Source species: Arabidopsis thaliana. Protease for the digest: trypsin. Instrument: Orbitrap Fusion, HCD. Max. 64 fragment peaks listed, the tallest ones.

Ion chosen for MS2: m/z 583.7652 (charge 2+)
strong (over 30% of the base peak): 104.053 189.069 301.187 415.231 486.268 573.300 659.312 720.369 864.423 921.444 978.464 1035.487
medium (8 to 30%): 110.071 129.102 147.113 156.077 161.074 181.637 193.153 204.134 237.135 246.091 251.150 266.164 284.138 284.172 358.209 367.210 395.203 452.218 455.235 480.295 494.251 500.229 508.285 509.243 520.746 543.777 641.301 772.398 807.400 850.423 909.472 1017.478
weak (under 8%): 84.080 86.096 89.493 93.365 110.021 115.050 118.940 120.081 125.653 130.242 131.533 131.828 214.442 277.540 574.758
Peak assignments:
* 147.113 = y1 +K
* 204.134 = y2 +G
* 301.187 = y3 +P
* 358.209 = y4 +G
* 415.231 = y5 +G
* 486.268 = y6 +A
* 573.300 = y7 +S
* 720.369 = y8 +F
* 807.400 = y9 +S
* 864.423 = y10 +G
* 921.444 = y11 +G
* 978.464 = y12 +G
* 1035.487 = y13 +G
* 189.069 = b2 +MG
* 246.091 = b3 +G
* 129.102 = y1-H2O
* 395.203 = y9-H2O²⁺
* 452.218 = y11-H2O²⁺
* 1017.478 = y13-H2O
* 509.243 = y13-H2O²⁺
* 161.074 = a2
* 574.758 = p-H2O²⁺
* 115.050 = internal GG
* 84.080 = imm K-NH3
* 104.053 = imm M
* 120.081 = imm F
Peptide candidates:
#1 MGGGGSFSAGGPGK 99%
Mods: none | Monoisotopic mass: 1165.5186 Da | Precursor mass error: -2.4 ppm | Bond coverage: 13 of 13 | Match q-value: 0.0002